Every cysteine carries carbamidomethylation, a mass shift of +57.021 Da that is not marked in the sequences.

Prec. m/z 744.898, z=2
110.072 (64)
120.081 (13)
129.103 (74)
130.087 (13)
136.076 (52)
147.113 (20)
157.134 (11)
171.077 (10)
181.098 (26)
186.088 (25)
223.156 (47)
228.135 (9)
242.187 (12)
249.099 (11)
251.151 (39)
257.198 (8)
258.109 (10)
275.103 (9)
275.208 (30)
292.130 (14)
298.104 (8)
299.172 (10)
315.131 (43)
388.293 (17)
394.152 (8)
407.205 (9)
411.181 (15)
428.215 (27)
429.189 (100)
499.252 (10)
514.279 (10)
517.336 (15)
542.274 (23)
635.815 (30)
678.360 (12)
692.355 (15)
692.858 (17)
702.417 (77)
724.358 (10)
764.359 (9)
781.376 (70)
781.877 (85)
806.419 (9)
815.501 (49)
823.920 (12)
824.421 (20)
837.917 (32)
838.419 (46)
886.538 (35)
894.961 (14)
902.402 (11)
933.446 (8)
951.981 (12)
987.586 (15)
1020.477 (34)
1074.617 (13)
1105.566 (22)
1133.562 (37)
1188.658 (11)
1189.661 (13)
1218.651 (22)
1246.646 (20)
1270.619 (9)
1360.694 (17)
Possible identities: unknown

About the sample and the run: The biological material was derived from Borreliella burgdorferi. Conditions of this sample: run type: fraction series; strain: B31-5A4; extract: total proteome, high pH reversed-phase fractionation; fraction: fraction 11.